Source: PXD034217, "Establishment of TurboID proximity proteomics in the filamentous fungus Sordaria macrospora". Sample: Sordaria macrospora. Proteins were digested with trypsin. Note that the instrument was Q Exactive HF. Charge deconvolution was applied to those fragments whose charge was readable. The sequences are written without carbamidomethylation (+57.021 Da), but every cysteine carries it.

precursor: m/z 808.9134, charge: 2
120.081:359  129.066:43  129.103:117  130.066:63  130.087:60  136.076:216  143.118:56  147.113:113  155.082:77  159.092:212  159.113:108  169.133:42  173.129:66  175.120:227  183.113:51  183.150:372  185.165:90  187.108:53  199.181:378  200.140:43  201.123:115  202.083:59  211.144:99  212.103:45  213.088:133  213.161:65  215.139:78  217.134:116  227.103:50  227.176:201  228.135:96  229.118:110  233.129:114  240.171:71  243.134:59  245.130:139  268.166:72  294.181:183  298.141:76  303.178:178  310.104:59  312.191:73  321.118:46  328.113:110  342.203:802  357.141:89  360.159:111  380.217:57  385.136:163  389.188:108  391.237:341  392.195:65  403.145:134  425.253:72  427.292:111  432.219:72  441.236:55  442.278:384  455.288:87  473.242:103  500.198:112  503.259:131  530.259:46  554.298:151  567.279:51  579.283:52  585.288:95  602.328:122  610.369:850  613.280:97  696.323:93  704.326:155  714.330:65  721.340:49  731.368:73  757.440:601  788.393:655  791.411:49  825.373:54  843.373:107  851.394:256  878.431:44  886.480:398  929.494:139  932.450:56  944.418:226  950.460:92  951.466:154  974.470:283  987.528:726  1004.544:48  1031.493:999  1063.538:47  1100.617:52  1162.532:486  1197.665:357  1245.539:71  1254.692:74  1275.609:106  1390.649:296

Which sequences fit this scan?
LIDLMGWGEVAEQR [confident]

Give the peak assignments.
159.092: imm(W)
175.120: y1
199.181: a2
227.176: b2
303.178: y2
342.203: b3
360.159: DLM internal
427.292: a4
432.219: y3
455.288: b4
473.242: IDLM internal
503.259: y4
602.328: y5
731.368: y6
788.393: y7
974.470: y8
1031.493: y9
1162.532: y10
1275.609: y11
1390.649: y12